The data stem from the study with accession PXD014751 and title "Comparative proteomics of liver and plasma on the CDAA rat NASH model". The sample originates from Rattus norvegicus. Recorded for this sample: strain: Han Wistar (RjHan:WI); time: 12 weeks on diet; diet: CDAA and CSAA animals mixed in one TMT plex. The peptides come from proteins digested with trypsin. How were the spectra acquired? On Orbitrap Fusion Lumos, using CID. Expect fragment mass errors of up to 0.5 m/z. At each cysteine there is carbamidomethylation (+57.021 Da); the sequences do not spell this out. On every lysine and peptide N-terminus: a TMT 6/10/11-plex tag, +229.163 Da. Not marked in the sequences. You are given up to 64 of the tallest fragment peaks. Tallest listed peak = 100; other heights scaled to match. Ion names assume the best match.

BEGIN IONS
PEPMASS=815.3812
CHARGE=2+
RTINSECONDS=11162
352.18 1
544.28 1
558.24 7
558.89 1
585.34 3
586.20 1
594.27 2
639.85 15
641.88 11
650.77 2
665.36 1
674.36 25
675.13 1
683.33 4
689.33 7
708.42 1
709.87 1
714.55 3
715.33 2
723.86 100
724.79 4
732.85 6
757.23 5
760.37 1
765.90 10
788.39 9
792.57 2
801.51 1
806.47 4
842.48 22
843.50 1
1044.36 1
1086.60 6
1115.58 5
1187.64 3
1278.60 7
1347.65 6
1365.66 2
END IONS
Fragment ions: y3 (352.18), a3 (558.24), prec-H2O++ (806.47), b8 (1115.58), b9 (1278.60), b10-H2O (1347.65), b10 (1365.66)
Top candidate: QDLNDNDAYSVF
Match confidence: high
Modified residues: only the fixed ones
Formula: C68[13C]4H105N16[15N]O26
Mass error: -2.6 ppm
Bonds covered: 3 of 11
Precursor neutral mass: 1628.748 Da
Specificity: one end was not made by the enzyme